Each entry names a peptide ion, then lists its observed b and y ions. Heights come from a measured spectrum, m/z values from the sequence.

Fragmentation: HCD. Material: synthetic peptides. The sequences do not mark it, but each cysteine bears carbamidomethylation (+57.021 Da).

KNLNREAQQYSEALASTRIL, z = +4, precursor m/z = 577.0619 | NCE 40
```
132.102 | 11 <y1>
243.145 | 3 <b2>
245.186 | 3 <y2>
356.229 | 2 <b3>
401.287 | 5 <y3>
413.730 | 3 <b7^2>
470.272 | 2 <b4>
477.759 | 18 <b8^2>
502.335 | 22 <y4>
541.789 | 42 <b9^2>
589.367 | 83 <y5>
623.320 | 17 <b10^2>
626.373 | 2 <b5>
660.404 | 100 <y6>
666.836 | 13 <b11^2>
731.358 | 21 <b12^2>
766.876 | 8 <b13^2>
773.488 | 20 <y7>
840.434 | 2 <y15^2>
844.525 | 5 <y8>
954.512 | 12 <b8>
973.568 | 3 <y9>
1082.570 | 6 <b9>
```

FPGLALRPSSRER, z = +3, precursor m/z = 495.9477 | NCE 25
```
245.128 | 8 <b2>
536.305 | 25 <y9^2>
621.357 | 100 <y11^2>
656.362 | 8 <b12^2>
669.884 | 50 <y12^2>
```

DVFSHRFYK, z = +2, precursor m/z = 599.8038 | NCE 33
```
147.113 | 71 <y1>
215.103 | 46 <b2>
362.171 | 14 <b3>
375.706 | 18 <y5^2>
419.222 | 27 <y6^2>
492.756 | 87 <y7^2>
542.290 | 12 <y8^2>
613.346 | 27 <y4>
742.363 | 15 <b6>
750.405 | 46 <y5>
837.437 | 94 <y6>
889.432 | 16 <b7>
984.505 | 100 <y7>
1052.495 | 17 <b8>
```

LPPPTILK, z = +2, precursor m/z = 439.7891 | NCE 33
```
147.113 | 18 <y1>
211.144 | 11 <b2>
260.197 | 16 <y2>
286.194 | 3 <y5^2>
334.721 | 19 <y6^2>
373.281 | 5 <y3>
383.247 | 41 <y7^2>
474.329 | 3 <y4>
506.297 | 5 <b5>
571.381 | 20 <y5>
619.381 | 4 <b6>
668.434 | 100 <y6>
765.487 | 9 <y7>
```

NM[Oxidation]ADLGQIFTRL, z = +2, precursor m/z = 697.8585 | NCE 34
```
132.102 | 1 <y1>
262.086 | 77 <b2>
288.203 | 10 <y2>
333.123 | 12 <b3>
389.251 | 16 <y3>
448.150 | 24 <b4>
536.319 | 44 <y4>
561.234 | 3 <b5>
618.255 | 1 <b6>
649.403 | 28 <y5>
746.314 | 2 <b7>
777.462 | 18 <y6>
834.483 | 100 <y7>
947.567 | 59 <y8>
1062.594 | 59 <y9>
1133.631 | 73 <y10>
```

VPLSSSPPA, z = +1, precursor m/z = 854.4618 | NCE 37
```
187.108 | 46 <y2>
197.128 | 17 <b2>
284.160 | 100 <y3>
310.213 | 6 <b3>
371.193 | 4 <y4>
397.245 | 8 <b4>
484.277 | 2 <b5>
571.309 | 1 <b6>
```

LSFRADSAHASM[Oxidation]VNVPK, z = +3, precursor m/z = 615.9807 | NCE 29
```
147.113 | 21 <y1>
201.123 | 14 <b2>
244.166 | 93 <y2>
493.246 | 57 <b9^2>
499.758 | 14 <y9^2>
528.765 | 29 <b10^2>
572.281 | 14 <b11^2>
578.793 | 14 <y11^2>
645.798 | 21 <b12^2>
690.357 | 14 <b6>
695.333 | 21 <b13^2>
752.354 | 100 <b14^2>
790.413 | 21 <y7>
801.888 | 79 <b15^2>
848.426 | 43 <b8>
861.450 | 21 <y8>
985.485 | 7 <b9>
```

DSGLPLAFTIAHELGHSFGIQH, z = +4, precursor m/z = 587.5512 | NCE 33
```
156.077 | 100 <y1>
203.066 | 14 <b2>
260.088 | 43 <b3>
284.135 | 12 <y2>
373.172 | 12 <b4>
454.241 | 11 <y4>
498.257 | 4 <y9^2>
516.264 | 6 <y14^3>
565.286 | 11 <y15^3>
583.309 | 8 <b6>
588.965 | 14 <y16^3>
601.309 | 9 <y5>
626.660 | 8 <y17^3>
631.307 | 12 <y11^2>
659.011 | 71 <y18^3>
666.826 | 16 <y12^2>
723.368 | 8 <y13^2>
773.892 | 29 <y14^2>
847.426 | 51 <y15^2>
873.944 | 5 <b17^2>
882.422 | 8 <y8>
882.944 | 52 <y16^2>
939.487 | 15 <y17^2>
988.013 | 5 <y18^2>
995.506 | 8 <y9>
1124.548 | 5 <y10>
```